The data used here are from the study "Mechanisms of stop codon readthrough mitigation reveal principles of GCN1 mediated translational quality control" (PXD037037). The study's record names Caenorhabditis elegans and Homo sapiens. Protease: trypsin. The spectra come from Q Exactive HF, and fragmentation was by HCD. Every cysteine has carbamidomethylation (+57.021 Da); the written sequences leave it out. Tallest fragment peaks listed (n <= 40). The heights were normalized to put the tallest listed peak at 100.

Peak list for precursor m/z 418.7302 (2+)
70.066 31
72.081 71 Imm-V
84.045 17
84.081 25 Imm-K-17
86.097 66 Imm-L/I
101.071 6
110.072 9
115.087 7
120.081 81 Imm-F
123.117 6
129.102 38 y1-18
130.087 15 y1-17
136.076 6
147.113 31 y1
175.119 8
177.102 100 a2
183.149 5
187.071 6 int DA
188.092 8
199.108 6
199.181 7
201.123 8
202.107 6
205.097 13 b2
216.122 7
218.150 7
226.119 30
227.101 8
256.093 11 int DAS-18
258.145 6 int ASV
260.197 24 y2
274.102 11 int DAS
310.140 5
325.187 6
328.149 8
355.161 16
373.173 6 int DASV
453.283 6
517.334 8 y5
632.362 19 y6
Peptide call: GFDASVLK
Assignment confidence: fairly confident
Modified residues: none
Chemical formula: C38H61N9O12
Mass error: +2.2 ppm
Intensity explained: 71%
Bonds covered: 4 of 7
Neutral mass: 835.446 Da
Order not fixed by the main ion series: G1-F2, A4-V6